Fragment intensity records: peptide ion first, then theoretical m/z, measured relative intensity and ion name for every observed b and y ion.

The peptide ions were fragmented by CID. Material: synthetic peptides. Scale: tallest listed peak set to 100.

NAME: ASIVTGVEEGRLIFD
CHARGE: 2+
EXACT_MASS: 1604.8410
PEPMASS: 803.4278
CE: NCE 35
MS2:
#1 272.160; 1 <b3>
#2 281.113; 34 <y2>
#3 371.229; 3 <b4>
#4 394.197; 5 <y3>
#5 425.227; 1 <y7++>
#6 472.277; 3 <b5>
#7 507.281; 5 <y4>
#8 529.298; 2 <b6>
#9 539.282; 2 <y9++>
#10 550.291; 38 <b11++>
#11 606.833; 57 <b12++>
#12 618.317; 2 <y11++>
#13 628.366; 8 <b7>
#14 663.375; 75 <b13++>
#15 663.382; 75 <y5>
#16 667.851; 3 <y12++>
#17 720.404; 14 <y6>
#18 724.393; 1 <y13++>
#19 736.909; 66 <b14++>
#20 757.409; 5 <b8>
#21 767.909; 1 <y14++>
#22 849.446; 9 <y7>
#23 886.452; 5 <b9>
#24 943.473; 3 <b10>
#25 978.489; 19 <y8>
#26 1077.557; 4 <y9>
#27 1099.574; 24 <b11>
#28 1134.579; 13 <y10>
#29 1212.658; 47 <b12>
#30 1235.627; 12 <y11>
#31 1325.742; 100 <b13>
#32 1334.695; 2 <y12>
#33 1472.811; 1 <b14>

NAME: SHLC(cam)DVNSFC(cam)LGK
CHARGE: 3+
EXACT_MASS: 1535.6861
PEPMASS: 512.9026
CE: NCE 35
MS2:
#1 147.113; 1 <y1>
#2 159.113; 2 <y3++>
#3 204.134; 16 <y2>
#4 225.098; 6 <b2>
#5 239.128; 2 <y4++>
#6 307.124; 6 <b5++>
#7 312.662; 11 <y5++>
#8 317.218; 12 <y3>
#9 338.182; 7 <b3>
#10 356.658; 100 <b6++>
#11 413.200; 58 <y7++>
#12 413.679; 81 <b7++>
#13 457.195; 69 <b8++>
#14 462.734; 17 <y8++>
#15 477.249; 51 <y4>
#16 498.213; 26 <b4>
#17 520.247; 3 <y9++>
#18 530.729; 13 <b9++>
#19 600.263; 4 <y10++>
#20 610.745; 11 <b10++>
#21 613.240; 73 <b5>
#22 624.317; 53 <y5>
#23 667.287; 35 <b11++>
#24 695.798; 28 <b12++>
#25 711.349; 58 <y6>
#26 712.308; 77 <b6>
#27 725.334; 8 <y12++>
#28 825.392; 76 <y7>
#29 826.351; 49 <b7>
#30 913.383; 4 <b8>
#31 924.461; 1 <y8>
#32 1039.488; 1 <y9>
#33 1060.452; 1 <b9>

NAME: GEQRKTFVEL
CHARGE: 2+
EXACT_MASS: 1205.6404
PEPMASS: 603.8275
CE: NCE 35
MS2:
#1 187.071; 5 <b2>
#2 261.145; 7 <y2>
#3 300.167; 1 <b5++>
#4 315.130; 3 <b3>
#5 350.690; 2 <b6++>
#6 360.213; 6 <y3>
#7 368.716; 1 <y6++>
#8 424.225; 8 <b7++>
#9 446.766; 4 <y7++>
#10 471.231; 30 <b4>
#11 473.759; 50 <b8++>
#12 507.281; 11 <y4>
#13 510.795; 100 <y8++>
#14 538.280; 84 <b9++>
#15 575.317; 19 <y9++>
#16 599.326; 5 <b5>
#17 608.329; 1 <y5>
#18 700.374; 16 <b6>
#19 736.424; 4 <y6>
#20 847.442; 25 <b7>
#21 892.525; 3 <y7>
#22 946.510; 53 <b8>
#23 1020.584; 2 <y8>
#24 1075.553; 1 <b9>

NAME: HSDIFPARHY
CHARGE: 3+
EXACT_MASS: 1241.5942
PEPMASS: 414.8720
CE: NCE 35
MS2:
#1 182.081; 10 <y1>
#2 225.098; 3 <b2>
#3 227.108; 1 <b4++>
#4 238.124; 1 <y3++>
#5 300.642; 2 <b5++>
#6 319.140; 2 <y2>
#7 322.169; 100 <y5++>
#8 340.125; 10 <b3>
#9 349.169; 2 <b6++>
#10 384.687; 1 <b7++>
#11 395.703; 11 <y6++>
#12 452.245; 11 <y7++>
#13 453.209; 82 <b4>
#14 462.738; 4 <b8++>
#15 475.241; 3 <y3>
#16 509.759; 6 <y8++>
#17 531.267; 23 <b9++>
#18 546.278; 11 <y4>
#19 553.275; 10 <y9++>
#20 600.278; 30 <b5>
#21 643.331; 79 <y5>
#22 697.330; 1 <b6>
#23 768.367; 1 <b7>
#24 790.399; 1 <y6>
#25 924.469; 1 <b8>

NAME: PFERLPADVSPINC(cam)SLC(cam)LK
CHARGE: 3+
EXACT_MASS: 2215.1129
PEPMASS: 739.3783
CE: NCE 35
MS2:
#1 245.128; 1 <b2>
#2 260.197; 1 <y2>
#3 267.159; 1 <y4++>
#4 322.182; 1 <b5++>
#5 370.708; 1 <b6++>
#6 374.171; 1 <b3>
#7 390.691; 1 <y6++>
#8 406.227; 2 <b7++>
#9 420.228; 5 <y3>
#10 447.712; 3 <y7++>
#11 463.740; 24 <b8++>
#12 504.254; 2 <y8++>
#13 513.274; 12 <b9++>
#14 530.272; 1 <b4>
#15 533.312; 4 <y4>
#16 552.781; 100 <y9++>
#17 556.790; 50 <b10++>
#18 596.297; 40 <y10++>
#19 605.317; 10 <b11++>
#20 620.344; 7 <y5>
#21 643.356; 4 <b5>
#22 645.831; 2 <y11++>
#23 661.859; 15 <b12++>
#24 703.344; 3 <y12++>
#25 718.880; 10 <b13++>
#26 780.374; 10 <y6>
#27 787.389; 4 <y14++>
#28 798.896; 7 <b14++>
#29 811.446; 3 <b7>
#30 842.412; 2 <b15++>
#31 843.931; 1 <y15++>
#32 894.417; 29 <y7>
#33 898.954; 7 <b16++>
#34 921.982; 1 <y16++>
#35 926.473; 11 <b8>
#36 978.969; 6 <b17++>
#37 986.503; 5 <y17++>
#38 1007.501; 8 <y8>
#39 1025.542; 18 <b9>
#40 1104.554; 44 <y9>
#41 1112.573; 38 <b10>
#42 1191.586; 11 <y10>
#43 1290.654; 2 <y11>
#44 1322.710; 1 <b12>
#45 1405.681; 1 <y12>
#46 1436.753; 1 <b13>
#47 1476.719; 1 <y13>

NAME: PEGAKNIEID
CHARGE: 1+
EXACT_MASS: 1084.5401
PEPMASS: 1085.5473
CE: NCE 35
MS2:
#1 355.161; 4 <b4>
#2 483.256; 12 <b5>
#3 489.255; 1 <y4>
#4 597.299; 3 <b6>
#5 603.298; 1 <y5>
#6 710.383; 31 <b7>
#7 731.393; 3 <y6>
#8 802.430; 1 <y7>
#9 839.426; 33 <b8>
#10 859.452; 15 <y8>
#11 952.510; 100 <b9>
#12 988.495; 2 <y9>

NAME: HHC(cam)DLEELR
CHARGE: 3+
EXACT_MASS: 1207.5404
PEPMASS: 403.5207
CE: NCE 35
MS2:
#1 138.066; 1 <b2++>
#2 175.119; 11 <y1>
#3 209.126; 1 <y3++>
#4 218.082; 3 <b3++>
#5 273.648; 6 <y4++>
#6 275.125; 88 <b2>
#7 275.595; 88 <b4++>
#8 288.203; 36 <y2>
#9 330.190; 8 <y5++>
#10 332.137; 45 <b5++>
#11 387.703; 12 <y6++>
#12 396.658; 56 <b6++>
#13 417.246; 61 <y3>
#14 435.156; 3 <b3>
#15 461.180; 34 <b7++>
#16 467.719; 18 <y7++>
#17 517.722; 5 <b8++>
#18 536.248; 1 <y8++>
#19 546.288; 100 <y4>
#20 550.183; 56 <b4>
#21 659.372; 18 <y5>
#22 663.267; 17 <b5>
#23 774.399; 1 <y6>
#24 792.309; 3 <b6>
#25 921.352; 1 <b7>
#26 934.430; 1 <y7>

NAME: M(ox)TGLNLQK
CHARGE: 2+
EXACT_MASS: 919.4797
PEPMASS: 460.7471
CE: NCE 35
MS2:
#1 147.113; 16 <y1>
#2 249.090; 39 <b2>
#3 251.653; 1 <y4++>
#4 275.171; 12 <y2>
#5 306.112; 6 <b3>
#6 308.195; 1 <y5++>
#7 336.706; 1 <y6++>
#8 388.255; 18 <y3>
#9 502.298; 29 <y4>
#10 533.239; 8 <b5>
#11 615.382; 16 <y5>
#12 646.323; 9 <b6>
#13 672.404; 100 <y6>
#14 773.452; 11 <y7>
#15 774.381; 25 <b7>

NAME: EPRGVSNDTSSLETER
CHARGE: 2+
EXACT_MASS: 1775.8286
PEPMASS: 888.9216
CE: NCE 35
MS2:
#1 304.162; 1 <y2>
#2 383.204; 1 <b3>
#3 405.209; 1 <y3>
#4 428.201; 1 <b8++>
#5 440.225; 1 <b4>
#6 461.727; 1 <y8++>
#7 519.241; 1 <y9++>
#8 522.241; 1 <b10++>
#9 534.252; 1 <y4>
#10 539.294; 1 <b5>
#11 576.262; 1 <y10++>
#12 622.299; 1 <b12++>
#13 626.326; 1 <b6>
#14 647.336; 1 <y5>
#15 669.313; 1 <y12++>
#16 686.821; 1 <b13++>
#17 734.368; 1 <y6>
#18 737.344; 1 <b14++>
#19 740.369; 1 <b7>
#20 775.874; 5 <y14++>
#21 821.400; 1 <y7>
#22 824.400; 100 <y15++>
#23 855.396; 5 <b8>
#24 922.448; 11 <y8>
#25 956.443; 1 <b9>
#26 1037.475; 1 <y9>
#27 1043.475; 1 <b10>
#28 1130.507; 1 <b11>
#29 1151.517; 1 <y10>
#30 1238.550; 1 <y11>
#31 1243.591; 1 <b12>
#32 1337.618; 1 <y12>
#33 1372.634; 1 <b13>
#34 1394.639; 2 <y13>
#35 1473.682; 1 <b14>
#36 1602.724; 1 <b15>